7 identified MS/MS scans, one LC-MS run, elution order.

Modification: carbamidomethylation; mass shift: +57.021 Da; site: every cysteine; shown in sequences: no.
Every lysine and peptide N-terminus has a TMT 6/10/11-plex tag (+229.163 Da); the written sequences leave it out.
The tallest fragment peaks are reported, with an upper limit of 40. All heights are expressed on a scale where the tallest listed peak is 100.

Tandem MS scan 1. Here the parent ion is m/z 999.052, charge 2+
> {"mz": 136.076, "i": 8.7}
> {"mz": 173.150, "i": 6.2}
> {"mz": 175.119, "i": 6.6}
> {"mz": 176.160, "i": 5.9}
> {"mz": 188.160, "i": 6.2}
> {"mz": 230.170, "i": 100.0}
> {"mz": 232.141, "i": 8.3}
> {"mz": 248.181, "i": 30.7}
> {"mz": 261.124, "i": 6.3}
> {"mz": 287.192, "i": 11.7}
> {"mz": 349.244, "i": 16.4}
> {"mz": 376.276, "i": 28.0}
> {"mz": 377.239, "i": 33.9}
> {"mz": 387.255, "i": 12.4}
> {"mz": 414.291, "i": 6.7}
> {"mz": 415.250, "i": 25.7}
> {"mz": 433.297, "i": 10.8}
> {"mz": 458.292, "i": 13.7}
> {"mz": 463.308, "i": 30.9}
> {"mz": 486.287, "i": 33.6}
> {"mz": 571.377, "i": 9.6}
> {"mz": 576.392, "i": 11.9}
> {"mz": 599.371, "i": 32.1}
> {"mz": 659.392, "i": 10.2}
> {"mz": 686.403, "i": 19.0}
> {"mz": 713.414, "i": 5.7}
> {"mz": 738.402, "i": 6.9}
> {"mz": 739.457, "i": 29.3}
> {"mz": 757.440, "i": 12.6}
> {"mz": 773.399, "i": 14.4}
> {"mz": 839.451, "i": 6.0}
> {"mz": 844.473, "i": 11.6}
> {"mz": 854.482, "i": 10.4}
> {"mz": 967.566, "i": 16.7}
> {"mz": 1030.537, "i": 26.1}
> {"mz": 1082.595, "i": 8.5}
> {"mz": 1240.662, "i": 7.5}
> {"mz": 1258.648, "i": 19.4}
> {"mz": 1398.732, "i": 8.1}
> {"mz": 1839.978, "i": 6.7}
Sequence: GQALSASADIDYLSK - 99%
Modified residues: only the fixed ones
Peaks accounted for: 230.170: whole tag | 486.287: b3+ | 599.371: b4+ | 463.308: y2+ | 739.457: y4+ | 376.276: y1+ | 1030.537: b9+ | 415.250: b2+ | 1258.648: b11+ | 686.403: b5+ | 967.566: y6+ | 458.292: a3+ | 757.440: b6+ | 387.255: a2+ | 576.392: y3+ | 287.192: b1+ | 844.473: b7+ | 854.482: y5+ | 571.377: a4+ | 136.076: imm Y | 1082.595: y7+ | 1398.732: y11+ | 1240.662: y9+

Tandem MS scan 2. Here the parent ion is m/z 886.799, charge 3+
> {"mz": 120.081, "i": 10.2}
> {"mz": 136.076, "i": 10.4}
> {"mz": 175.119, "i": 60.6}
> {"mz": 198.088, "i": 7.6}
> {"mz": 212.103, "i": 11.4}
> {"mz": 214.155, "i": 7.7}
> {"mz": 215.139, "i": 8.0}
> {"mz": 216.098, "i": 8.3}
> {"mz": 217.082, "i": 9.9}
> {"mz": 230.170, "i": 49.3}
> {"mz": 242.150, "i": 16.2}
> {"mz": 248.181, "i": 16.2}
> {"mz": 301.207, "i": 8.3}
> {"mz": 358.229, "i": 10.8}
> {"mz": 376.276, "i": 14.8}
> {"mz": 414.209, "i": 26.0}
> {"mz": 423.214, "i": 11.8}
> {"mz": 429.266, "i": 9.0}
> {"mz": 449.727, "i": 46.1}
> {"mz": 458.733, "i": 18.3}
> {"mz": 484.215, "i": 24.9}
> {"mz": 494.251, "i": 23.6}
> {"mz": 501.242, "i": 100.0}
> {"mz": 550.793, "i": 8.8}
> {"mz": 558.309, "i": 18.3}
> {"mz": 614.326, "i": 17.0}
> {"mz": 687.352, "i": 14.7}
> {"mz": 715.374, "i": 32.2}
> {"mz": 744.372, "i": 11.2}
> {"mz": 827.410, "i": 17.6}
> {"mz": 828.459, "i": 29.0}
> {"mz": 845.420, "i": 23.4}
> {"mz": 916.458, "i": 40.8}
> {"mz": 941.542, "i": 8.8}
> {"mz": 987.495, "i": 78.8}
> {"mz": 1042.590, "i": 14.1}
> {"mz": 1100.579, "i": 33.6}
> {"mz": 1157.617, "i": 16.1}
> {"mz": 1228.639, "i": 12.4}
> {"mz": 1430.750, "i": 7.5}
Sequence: QAEEGTAALQSSVDTLITIPNDR - 99%
Modified residues: only the fixed ones
Peaks accounted for: 501.242: y4+ | 987.495: b8+ | 175.119: y1+ | 230.170: whole tag | 916.458: b7+ | 1100.579: b9+ | 715.374: y6+ | 828.459: y7+ | 484.215: y4-NH3+ | 845.420: b6+ | 558.309: b3+ | 827.410: b6-H2O+ | 614.326: y5+ | 242.150: internal-LQ | 1157.617: y10+ | 687.352: b4+ | 1042.590: y9+ | 1228.639: b10+ | 212.103: internal-PN | 744.372: b5+ | 358.229: b1+ | 217.082: internal-DT | 429.266: b2+ | 941.542: y8+ | 216.098: internal-QS | 215.139: internal-TL | 214.155: internal-LQ-CO | 198.088: internal-QS-H2O | 1430.750: y13+

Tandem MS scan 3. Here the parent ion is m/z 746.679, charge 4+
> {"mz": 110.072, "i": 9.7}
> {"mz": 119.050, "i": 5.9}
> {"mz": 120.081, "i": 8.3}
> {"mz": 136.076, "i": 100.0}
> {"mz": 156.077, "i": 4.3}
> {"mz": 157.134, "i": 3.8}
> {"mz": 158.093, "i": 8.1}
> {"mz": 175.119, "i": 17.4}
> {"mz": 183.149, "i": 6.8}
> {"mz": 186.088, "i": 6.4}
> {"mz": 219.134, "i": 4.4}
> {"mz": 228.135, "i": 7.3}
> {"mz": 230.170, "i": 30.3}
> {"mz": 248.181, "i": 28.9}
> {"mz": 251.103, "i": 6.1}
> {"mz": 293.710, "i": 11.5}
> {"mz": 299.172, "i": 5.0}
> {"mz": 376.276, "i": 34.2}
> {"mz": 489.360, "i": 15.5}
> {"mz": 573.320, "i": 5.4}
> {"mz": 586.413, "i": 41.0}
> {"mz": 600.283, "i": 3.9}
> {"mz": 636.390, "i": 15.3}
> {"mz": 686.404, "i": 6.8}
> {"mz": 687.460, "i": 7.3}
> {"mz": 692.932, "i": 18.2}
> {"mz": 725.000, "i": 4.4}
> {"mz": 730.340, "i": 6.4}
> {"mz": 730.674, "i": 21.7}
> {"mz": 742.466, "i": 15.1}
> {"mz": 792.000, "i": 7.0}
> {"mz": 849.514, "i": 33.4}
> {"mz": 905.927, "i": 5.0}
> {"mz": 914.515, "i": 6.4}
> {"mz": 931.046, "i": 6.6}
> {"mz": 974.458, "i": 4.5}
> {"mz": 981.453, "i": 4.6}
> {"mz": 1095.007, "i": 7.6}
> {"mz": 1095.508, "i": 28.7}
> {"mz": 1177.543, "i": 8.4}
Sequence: ANASLLDKIVVDYYGSETPLK - 99%
Modified residues: only the fixed ones
Peaks accounted for: 136.076: imm Y | 586.413: y3+ | 376.276: y1+ | 849.514: b12++ | 230.170: whole tag | 692.932: b9++ | 489.360: y2+ | 636.390: b8++ | 742.466: b10++ | 293.710: y3++ | 158.093: internal-NA-CO | 687.460: y4+ | 792.000: b11++ | 686.404: b5+ | 931.046: b13++ | 914.515: b7+ | 186.088: internal-NA | 573.320: b4+

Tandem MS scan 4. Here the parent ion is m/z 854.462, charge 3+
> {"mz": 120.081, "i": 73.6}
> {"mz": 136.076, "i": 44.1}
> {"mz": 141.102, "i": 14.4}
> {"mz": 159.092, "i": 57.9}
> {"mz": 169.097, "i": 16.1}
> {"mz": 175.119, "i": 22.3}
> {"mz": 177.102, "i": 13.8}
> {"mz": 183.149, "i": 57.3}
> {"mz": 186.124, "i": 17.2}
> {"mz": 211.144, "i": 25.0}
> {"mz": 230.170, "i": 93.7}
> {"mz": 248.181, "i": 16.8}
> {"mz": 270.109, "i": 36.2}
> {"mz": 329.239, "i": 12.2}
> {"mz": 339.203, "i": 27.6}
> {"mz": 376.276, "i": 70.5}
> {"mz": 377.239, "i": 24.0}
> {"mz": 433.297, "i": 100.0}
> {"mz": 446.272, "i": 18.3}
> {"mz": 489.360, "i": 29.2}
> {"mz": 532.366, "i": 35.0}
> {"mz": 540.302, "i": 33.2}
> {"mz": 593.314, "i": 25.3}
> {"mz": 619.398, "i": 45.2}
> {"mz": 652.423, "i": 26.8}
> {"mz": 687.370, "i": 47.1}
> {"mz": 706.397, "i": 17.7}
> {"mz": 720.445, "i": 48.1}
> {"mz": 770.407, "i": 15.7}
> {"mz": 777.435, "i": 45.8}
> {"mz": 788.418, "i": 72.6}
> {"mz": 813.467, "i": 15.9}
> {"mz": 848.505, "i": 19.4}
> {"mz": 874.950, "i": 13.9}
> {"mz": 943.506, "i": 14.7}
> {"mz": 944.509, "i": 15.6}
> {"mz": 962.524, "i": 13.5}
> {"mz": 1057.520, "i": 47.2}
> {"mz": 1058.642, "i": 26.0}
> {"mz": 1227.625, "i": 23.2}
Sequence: FYFTPGDLGFEPIQTSVGK - 99%
Modified residues: only the fixed ones
Peaks accounted for: 433.297: y2+ | 230.170: whole tag | 120.081: imm F | 788.418: b4+ | 376.276: y1+ | 183.149: internal-PI-CO | 720.445: y5+ | 1057.520: b7+ | 687.370: b3+ | 619.398: y4+ | 136.076: imm Y | 270.109: internal-PGD | 532.366: y3+ | 540.302: b2+ | 339.203: internal-PIQ | 1058.642: y8+ | 211.144: internal-PI | 377.239: b1+ | 1227.625: b9+ | 848.505: y6+ | 770.407: b4-H2O+

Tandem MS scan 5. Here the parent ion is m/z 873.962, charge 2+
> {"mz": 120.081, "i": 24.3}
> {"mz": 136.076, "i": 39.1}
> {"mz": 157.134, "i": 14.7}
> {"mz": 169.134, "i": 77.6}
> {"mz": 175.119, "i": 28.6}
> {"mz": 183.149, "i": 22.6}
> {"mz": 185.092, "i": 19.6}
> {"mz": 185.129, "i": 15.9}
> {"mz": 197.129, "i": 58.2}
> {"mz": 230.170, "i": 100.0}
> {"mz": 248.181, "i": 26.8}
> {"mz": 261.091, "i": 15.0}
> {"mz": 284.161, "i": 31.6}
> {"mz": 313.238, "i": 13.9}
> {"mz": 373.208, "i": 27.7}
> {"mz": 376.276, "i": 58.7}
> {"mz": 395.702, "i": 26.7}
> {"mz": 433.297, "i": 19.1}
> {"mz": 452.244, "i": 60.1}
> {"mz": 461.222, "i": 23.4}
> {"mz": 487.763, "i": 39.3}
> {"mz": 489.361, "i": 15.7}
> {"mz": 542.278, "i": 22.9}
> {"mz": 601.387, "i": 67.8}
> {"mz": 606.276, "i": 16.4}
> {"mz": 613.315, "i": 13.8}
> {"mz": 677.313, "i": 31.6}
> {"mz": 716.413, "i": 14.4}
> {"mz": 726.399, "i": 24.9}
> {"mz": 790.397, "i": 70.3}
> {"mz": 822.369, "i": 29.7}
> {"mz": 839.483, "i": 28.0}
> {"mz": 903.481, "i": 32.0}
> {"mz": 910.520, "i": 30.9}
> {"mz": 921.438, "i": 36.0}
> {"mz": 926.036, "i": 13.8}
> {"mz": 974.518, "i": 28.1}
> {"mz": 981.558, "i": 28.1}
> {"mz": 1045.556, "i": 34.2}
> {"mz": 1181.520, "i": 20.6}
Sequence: GM(ox)GDALLAALESPVSA - 90%
Modified residues: oxidation on M2
Peaks accounted for: 230.170: whole tag | 790.397: b6+ | 1045.556: b9+ | 903.481: b7+ | 677.313: b5+ | 910.520: b8-CH4SO+ | 981.558: b9-CH4SO+ | 974.518: b8+ | 839.483: b7-CH4SO+ | 373.208: y4+ | 726.399: b6-CH4SO+ | 542.278: b4-CH4SO+ | 606.276: b4+ | 613.315: b5-CH4SO+

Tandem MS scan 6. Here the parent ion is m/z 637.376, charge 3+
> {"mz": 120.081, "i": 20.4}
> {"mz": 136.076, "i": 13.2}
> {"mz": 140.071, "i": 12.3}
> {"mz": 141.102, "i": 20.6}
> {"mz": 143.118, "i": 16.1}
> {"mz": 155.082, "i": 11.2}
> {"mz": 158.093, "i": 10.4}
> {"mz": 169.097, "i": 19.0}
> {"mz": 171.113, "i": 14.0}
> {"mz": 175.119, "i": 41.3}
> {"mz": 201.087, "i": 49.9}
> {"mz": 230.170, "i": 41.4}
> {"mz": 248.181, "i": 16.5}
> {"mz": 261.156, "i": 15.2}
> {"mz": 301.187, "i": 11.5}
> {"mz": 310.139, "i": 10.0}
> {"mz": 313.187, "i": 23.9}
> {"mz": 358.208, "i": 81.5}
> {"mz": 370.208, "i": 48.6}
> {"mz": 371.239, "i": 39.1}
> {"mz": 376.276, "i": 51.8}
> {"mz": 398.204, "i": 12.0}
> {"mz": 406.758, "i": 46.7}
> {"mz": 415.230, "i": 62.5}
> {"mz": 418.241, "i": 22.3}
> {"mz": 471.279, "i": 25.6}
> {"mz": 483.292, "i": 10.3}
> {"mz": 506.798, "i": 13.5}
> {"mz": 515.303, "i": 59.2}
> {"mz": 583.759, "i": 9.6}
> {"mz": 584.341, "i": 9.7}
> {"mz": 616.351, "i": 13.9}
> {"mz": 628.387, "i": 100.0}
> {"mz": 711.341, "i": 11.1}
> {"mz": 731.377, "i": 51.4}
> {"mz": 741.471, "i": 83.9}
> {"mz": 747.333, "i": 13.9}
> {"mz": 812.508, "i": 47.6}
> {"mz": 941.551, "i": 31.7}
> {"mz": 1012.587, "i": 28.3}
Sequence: GVIELNNQLRQLQR - 85%
Modified residues: only the fixed ones
Peaks accounted for: 628.387: b4+ | 741.471: b5+ | 370.208: internal-QLQ | 230.170: whole tag | 175.119: y1+ | 158.093: y1-NH3+

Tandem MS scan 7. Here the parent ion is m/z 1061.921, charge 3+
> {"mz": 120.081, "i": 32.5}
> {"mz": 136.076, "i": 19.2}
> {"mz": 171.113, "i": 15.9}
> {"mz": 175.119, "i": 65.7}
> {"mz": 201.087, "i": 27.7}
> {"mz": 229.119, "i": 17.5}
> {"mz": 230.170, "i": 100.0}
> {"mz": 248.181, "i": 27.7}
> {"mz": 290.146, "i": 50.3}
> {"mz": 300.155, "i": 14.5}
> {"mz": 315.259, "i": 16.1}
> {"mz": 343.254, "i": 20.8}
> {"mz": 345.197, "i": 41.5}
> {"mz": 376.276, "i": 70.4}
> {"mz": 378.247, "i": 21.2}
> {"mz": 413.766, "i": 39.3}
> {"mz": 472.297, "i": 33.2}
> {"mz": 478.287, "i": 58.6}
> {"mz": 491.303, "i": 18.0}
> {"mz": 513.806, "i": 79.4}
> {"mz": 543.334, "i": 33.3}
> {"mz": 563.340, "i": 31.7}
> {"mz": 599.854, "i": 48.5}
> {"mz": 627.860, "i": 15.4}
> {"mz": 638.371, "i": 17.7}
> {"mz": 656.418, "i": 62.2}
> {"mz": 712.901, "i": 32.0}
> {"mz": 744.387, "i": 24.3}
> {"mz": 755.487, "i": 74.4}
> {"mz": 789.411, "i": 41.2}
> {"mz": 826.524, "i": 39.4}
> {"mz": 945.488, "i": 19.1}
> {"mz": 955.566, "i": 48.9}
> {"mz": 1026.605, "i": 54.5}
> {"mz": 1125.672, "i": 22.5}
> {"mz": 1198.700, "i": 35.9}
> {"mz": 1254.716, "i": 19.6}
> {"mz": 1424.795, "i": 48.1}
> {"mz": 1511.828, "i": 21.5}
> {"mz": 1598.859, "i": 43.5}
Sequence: IEALVAEAVEFAISSPEPKPEELTR - 99%
Modified residues: only the fixed ones
Peaks accounted for: 230.170: whole tag | 755.487: b5+ | 175.119: y1+ | 656.418: b4+ | 1026.605: b8+ | 955.566: b7+ | 599.854: y8++ | 1424.795: y10+ | 1598.859: y12+ | 826.524: b6+ | 1198.700: y8+ | 543.334: b3+ | 472.297: b2+ | 120.081: imm F | 712.901: y10++ | 201.087: internal-EA | 744.387: y6+ | 1125.672: b9+ | 1511.828: y11+ | 343.254: b1+ | 1254.716: b10+ | 229.119: internal-VE | 315.259: a1+ | 171.113: internal-VA | 300.155: internal-VAE

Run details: organism=Synechococcus elongatus PCC 7942 = FACHB-805. Protein pellets digested with trypsin in ammonium bicarbonate/trifluoroethanol after TCEP/iodoacetamide; C18 StageTip cleanup; TMT labelling, pooled, SepPak cleanup; nanoLC C18 125 min gradient; Q Exactive HF-X, top-10 HCD. Sample conditions: strain: PCC 7942. Digestion of the proteins employed trypsin.